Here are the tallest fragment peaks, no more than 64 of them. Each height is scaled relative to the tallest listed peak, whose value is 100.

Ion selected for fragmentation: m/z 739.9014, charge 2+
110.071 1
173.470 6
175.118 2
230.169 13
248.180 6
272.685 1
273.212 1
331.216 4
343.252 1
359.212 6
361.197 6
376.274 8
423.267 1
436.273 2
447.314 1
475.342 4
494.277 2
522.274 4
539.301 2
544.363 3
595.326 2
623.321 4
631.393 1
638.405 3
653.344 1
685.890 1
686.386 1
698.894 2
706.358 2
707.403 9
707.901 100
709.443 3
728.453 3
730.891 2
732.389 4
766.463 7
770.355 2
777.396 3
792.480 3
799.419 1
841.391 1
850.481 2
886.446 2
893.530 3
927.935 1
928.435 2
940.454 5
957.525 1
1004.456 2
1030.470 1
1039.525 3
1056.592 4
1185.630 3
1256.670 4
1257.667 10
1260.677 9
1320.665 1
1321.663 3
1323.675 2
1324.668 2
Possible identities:
#1 (+229.16)-EYTM(+15.99)AYVK(+229.16) [99%]
Precursor error: -0.7 ppm
Share of listed intensity explained: 63%
Bond coverage: 7 of 7
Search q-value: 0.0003
Species: Chaetomium thermophilum
Precursor neutral mass: 1477.788 Da
Stretches of unproven order: none
Annotated peaks:
110.071 1 none
173.470 6 none
175.118 2 none
230.169 13 tag ion
248.180 6 none
272.685 1 none
273.212 1 none
331.216 4 a1
343.252 1 none
359.212 6 b1
361.197 6 none
376.274 8 y1
423.267 1 none
436.273 2 none
447.314 1 none
475.342 4 y2
494.277 2 a2
522.274 4 b2
539.301 2 none
544.363 3 none
595.326 2 a3
623.321 4 b3
631.393 1 none
638.405 3 y3
653.344 1 none
685.890 1 none
686.386 1 none
698.894 2 none
706.358 2 b4-CH4SO
707.403 9 none
707.901 100 precursor-CH4SO 2+
709.443 3 y4
728.453 3 none
730.891 2 precursor-H2O 2+
732.389 4 none
766.463 7 none
770.355 2 b4
777.396 3 b5-CH4SO
792.480 3 y5-CH4SO
799.419 1 none
841.391 1 b5
850.481 2 none
886.446 2 none
893.530 3 y6-CH4SO
927.935 1 none
928.435 2 none
940.454 5 b6-CH4SO
957.525 1 y6
1004.456 2 b6
1030.470 1 none
1039.525 3 b7-CH4SO
1056.592 4 y7-CH4SO
1185.630 3 none
1256.670 4 none
1257.667 10 none
1260.677 9 none
1320.665 1 none
1321.663 3 none
1323.675 2 none
1324.668 2 none

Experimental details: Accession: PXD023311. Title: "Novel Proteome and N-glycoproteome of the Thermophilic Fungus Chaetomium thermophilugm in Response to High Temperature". Species of origin: Thermochaetoides thermophila. Sample conditions: strain: CGMCC 3.17990; material: mycelium; medium: CCM medium; time: 3 days growth; temperature: 30, 50 and 55 °C mixed in one TMT set; fraction: 7. Proteins were cut into peptides with trypsin. MS/MS on Q Exactive Plus, fragmentation by HCD.